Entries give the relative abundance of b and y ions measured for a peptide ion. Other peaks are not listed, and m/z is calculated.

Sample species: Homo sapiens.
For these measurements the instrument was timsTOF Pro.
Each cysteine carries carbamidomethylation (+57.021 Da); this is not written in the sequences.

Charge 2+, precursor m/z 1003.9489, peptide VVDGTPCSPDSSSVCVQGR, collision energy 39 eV
232.140 67 y2
360.199 35 y3
459.267 48 y4
472.240 21 b5
619.298 100 y5
718.366 42 y6
805.398 17 y7
816.356 32 b8
979.463 42 y9
1028.435 31 b10
1094.490 34 y10
1115.467 21 b11
1191.542 44 y11
1202.499 17 b12
1278.574 42 y12
1289.531 31 b13
1388.600 9 b14
1535.658 39 y14
1647.699 8 b16

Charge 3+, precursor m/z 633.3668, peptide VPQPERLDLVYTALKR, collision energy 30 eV
303.214 49 y2
354.195 100 b6^2
487.335 66 y4
574.327 78 b10^2
588.383 56 y5
738.930 62 y12^2
751.446 65 y6
787.457 73 y13^2
851.486 30 y14^2
900.012 90 y15^2
963.599 29 y8
1147.647 30 b10
1191.710 38 y10

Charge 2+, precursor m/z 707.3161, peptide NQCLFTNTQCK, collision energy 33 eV
243.109 100 b2
516.224 58 b4
536.250 14 y4
663.292 43 b5
751.340 37 y6
1171.523 51 y9

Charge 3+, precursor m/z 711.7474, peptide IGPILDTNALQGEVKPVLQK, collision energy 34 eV
381.250 44 b4
563.335 45 y10^2
584.377 74 y5
655.396 100 y12^2
712.417 22 y13^2
762.941 60 y14^2
820.454 41 y15^2
824.451 73 b8
876.996 62 y16^2
933.538 79 y17^2
1125.663 52 y10

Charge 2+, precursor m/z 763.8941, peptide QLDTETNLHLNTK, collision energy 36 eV
248.160 43 y2
357.177 20 b3
362.203 46 y3
475.287 51 y4
612.346 100 y5
725.430 8 y6
839.473 55 y7
940.521 44 y8
1052.501 32 b9
1069.564 40 y9
1170.611 21 y10
1279.628 9 b11
1285.638 31 y11
1398.722 8 y12